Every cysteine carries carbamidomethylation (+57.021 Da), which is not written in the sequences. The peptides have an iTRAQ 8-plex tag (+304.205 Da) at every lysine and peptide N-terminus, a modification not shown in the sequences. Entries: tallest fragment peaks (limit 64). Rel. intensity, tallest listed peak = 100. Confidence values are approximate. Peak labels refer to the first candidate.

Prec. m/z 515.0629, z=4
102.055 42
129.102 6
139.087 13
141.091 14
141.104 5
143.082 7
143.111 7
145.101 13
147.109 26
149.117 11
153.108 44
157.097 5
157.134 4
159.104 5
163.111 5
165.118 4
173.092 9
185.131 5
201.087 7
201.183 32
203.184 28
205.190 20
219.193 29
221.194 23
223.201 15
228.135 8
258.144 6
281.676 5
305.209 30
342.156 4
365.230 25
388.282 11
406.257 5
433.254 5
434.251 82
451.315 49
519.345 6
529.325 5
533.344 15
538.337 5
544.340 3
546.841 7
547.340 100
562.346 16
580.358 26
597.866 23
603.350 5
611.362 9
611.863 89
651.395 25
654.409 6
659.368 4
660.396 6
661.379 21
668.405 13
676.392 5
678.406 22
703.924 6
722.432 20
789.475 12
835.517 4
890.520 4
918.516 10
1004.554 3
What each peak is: 451.32 y1 +K; 580.36 y2 +E; 651.40 y3 +A; 722.43 y4 +A; 835.52 y5 +L; 434.25 b1 +E; 547.34 b2 +L; 661.38 b3 +N; 611.86 b5^2 +KE; 668.41 b6^2 +L; 703.92 b7^2 +A; 562.35 y2-H2O; 281.68 y2-H2O^2; 529.33 b2-H2O; 538.34 b4-H2O^2; 603.35 b5-NH3^2; 406.26 a1; 519.35 a2; 143.08 internal-AA; 173.09 internal-AE-CO; 201.09 internal-AE; 228.14 internal-LN; 676.39 internal-NKE; 789.48 internal-LNKE; 102.06 immonium E; 305.21 cleaved tag
Candidate: ELNKELAAEK, 99%
Mods: only the fixed ones
Formula: C70[13C]21H157N22[15N]3O27
Error: -3.5 ppm
Intensity explained: 56%
Backbone bonds with an ion: 8 of 9
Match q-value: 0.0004
Taxon: Capra hircus
Measured neutral mass: 2056.222 Da

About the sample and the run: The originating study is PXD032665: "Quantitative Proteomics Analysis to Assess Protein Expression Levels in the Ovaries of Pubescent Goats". The sample comes from Capra hircus. Sample details: strain: Anhui white goat; material: ovary; itraq mix: prepubertal and pubertal ovaries. enzyme=trypsin. Measurements were performed with Q Exactive HF as the instrument.